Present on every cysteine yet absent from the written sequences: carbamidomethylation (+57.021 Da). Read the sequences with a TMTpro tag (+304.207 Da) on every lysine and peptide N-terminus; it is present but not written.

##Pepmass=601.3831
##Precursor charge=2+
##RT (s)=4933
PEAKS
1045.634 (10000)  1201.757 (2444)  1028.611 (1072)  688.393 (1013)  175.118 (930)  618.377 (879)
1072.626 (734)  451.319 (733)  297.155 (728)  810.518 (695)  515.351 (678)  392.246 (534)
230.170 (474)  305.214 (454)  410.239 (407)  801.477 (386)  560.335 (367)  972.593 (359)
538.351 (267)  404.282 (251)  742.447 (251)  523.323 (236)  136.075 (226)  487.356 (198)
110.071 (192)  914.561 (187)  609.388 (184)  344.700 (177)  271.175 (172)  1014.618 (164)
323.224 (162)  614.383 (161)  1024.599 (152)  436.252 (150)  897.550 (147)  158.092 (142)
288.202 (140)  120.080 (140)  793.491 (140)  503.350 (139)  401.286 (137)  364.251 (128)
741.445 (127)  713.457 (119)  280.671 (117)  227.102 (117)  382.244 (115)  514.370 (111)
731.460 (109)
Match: SPAQILLR
Conf.: 50%
Competing matches: SPAQILIR - 50%
Precursor neutral mass: 1200.752 Da
Fragment ions, taking the likeliest candidate: 158.09 -> y1-NH3; 175.12 -> y1; 271.18 -> y2-NH3; 288.20 -> y2; 305.21 -> whole tag; 364.25 -> a1; 392.25 -> b1; 401.29 -> y3; 514.37 -> y4; 560.34 -> b3; 688.39 -> b4; 793.49 -> y7-NH3; 801.48 -> b5; 810.52 -> y7; 914.56 -> b6; 1201.76 -> p

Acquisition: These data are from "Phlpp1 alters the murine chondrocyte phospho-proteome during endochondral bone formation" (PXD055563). Species: Mus musculus. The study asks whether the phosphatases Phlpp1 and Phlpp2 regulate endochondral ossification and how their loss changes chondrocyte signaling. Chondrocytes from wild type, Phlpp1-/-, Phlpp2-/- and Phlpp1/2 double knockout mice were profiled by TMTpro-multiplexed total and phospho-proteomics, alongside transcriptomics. Sample details: material: chondrocytes; extract: total protein (unenriched); fraction: 11. Proteolysis was carried out with trypsin. Recorded on Orbitrap Fusion Lumos.